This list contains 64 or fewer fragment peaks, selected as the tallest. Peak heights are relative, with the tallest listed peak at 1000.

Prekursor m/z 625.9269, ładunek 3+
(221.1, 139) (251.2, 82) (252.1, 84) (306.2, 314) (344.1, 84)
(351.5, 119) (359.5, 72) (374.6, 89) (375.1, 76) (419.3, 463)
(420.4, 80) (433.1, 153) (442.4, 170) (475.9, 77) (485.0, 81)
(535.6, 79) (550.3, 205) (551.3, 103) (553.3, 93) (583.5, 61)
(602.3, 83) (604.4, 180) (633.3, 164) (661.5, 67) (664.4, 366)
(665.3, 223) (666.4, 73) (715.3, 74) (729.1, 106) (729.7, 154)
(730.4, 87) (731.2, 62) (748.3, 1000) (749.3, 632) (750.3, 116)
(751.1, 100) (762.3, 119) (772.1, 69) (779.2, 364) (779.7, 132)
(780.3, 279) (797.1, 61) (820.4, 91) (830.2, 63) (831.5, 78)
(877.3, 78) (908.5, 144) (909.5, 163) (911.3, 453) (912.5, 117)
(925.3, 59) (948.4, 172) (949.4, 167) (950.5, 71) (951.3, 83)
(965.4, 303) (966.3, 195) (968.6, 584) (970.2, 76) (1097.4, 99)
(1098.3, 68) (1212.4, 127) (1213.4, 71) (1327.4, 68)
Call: SMREEDYGEDNMLMR, probability 99%
Elemental formula: C74H118N22O29S3; Intensity explained: 65%; Cleavages seen: 11 of 14; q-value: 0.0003; Peptide ends: one end was not made by the enzyme; Stretches of unproven order: S1-M2, M14-R15
Fragment ions:
306.2 → y2
419.3 → y3
550.3 → y4
664.4 → y5
779.2 → y6
908.5 → y7
965.4 → y8
553.3 → y13^3
375.1 → b3
633.3 → b5
748.3 → b6
374.6 → b6^2
911.3 → b7
968.6 → b8
485.0 → b8^2
1097.4 → b9
1212.4 → b10
729.7 → b12^2
762.3 → y6-17
948.4 → y8-17
820.4 → y13-18^2
730.4 → b6-18
475.9 → b8-18^2
420.4 → y3 M+1
749.3 → b6 M+1
912.5 → b7 M+1
966.3 → y8 M+1
1098.3 → b9 M+1
1213.4 → b10 M+1

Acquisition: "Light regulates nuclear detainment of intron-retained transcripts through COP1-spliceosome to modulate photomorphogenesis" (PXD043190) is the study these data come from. The sample originates from Arabidopsis thaliana. Sample conditions: genotype: DCS5 overexpression (YFP tag); treatment: immunoprecipitation bait DCS5 (YFP tag). Protease: trypsin. Instrument used: Orbitrap Fusion. Fragmentation used: HCD. Fragment masses are of low resolution, good to about 0.5 m/z.